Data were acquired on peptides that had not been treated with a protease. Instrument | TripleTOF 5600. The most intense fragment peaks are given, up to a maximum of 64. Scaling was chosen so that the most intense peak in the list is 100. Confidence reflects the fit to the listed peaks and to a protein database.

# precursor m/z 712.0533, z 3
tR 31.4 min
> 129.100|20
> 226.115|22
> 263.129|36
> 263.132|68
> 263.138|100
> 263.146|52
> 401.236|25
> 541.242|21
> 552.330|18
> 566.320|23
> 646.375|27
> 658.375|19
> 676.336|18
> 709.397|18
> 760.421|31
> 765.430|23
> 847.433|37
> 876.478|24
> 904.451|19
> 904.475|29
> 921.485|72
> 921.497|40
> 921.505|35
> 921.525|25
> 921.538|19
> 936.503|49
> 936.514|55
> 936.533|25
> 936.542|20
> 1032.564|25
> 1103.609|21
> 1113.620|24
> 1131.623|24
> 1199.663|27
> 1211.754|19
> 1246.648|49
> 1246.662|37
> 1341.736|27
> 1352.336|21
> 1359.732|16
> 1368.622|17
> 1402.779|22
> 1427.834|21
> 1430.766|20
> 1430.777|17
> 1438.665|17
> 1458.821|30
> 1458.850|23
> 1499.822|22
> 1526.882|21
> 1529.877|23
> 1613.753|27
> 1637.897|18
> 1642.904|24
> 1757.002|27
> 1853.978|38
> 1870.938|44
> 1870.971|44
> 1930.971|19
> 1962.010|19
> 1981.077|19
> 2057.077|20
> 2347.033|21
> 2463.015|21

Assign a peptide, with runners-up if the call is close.
VTRAAFNSGKVDIVAINDPF, confident, 99%

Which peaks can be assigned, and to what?
y2+	263.138
y6+	676.336
b6+	646.375
b7+	760.421
b8+	847.433
b9+	904.475
b10+	1032.564
b11+	1131.623
b11++	566.320
b12+	1246.648
b13+	1359.732
b14+	1458.821
b15+	1529.877
b15++	765.430
b16+	1642.904
b17+	1757.002
b18++	936.503
b11-H2O+	1113.620
b13-H2O+	1341.736
b18-H2O+	1853.978
a9+	876.478

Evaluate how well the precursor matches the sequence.
Error +7.6 ppm vs. calculated m/z 712.0479.

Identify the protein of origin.
Glyceraldehyde-3-phosphate dehydrogenase (GAPDH, P04406), residues 18 to 37.